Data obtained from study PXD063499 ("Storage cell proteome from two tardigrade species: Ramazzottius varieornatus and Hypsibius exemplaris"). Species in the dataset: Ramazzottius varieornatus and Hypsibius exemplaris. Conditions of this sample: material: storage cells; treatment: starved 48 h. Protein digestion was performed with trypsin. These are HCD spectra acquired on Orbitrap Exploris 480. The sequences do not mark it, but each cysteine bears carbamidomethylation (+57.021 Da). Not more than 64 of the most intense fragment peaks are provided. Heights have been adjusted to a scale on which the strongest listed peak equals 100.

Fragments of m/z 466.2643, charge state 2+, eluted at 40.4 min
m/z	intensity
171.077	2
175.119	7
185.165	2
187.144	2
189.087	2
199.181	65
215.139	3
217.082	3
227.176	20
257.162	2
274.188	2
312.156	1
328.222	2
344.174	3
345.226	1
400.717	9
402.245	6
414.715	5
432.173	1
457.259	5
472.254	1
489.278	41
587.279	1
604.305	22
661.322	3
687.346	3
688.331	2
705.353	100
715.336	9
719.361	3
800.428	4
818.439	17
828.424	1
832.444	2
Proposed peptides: {"LLTDSGAVR": "99%"}
Modifications: none; Chemical formula: C39H70N12O14; Mass error: +0.6 ppm; Explained intensity: 92%; Cleavages seen: 8 of 8; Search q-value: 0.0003; Protein match: Glutaredoxin domain-containing protein (RvY_09320-1, A0A1D1V8X6); Residues: 105-113; Measured neutral mass: 930.514 Da; Residues whose order the peaks leave open: none
Identified fragments: {"175.119": "y1", "274.188": "y2", "345.226": "y3", "402.245": "y4", "489.278": "y5", "604.305": "y6", "705.353": "y7", "818.439": "y8", "227.176": "b2", "328.222": "b3", "257.162": "y2-NH3", "472.254": "y5-NH3", "587.279": "y6-NH3", "687.346": "y7-H2O", "688.331": "y7-NH3", "344.174": "y7-H2O++", "800.428": "y8-H2O", "400.717": "y8-H2O++", "199.181": "a2", "457.259": "parent-H2O++", "187.144": "int(LT-CO)", "189.087": "int(TD-CO)", "215.139": "int(LT)", "217.082": "int(TD)"}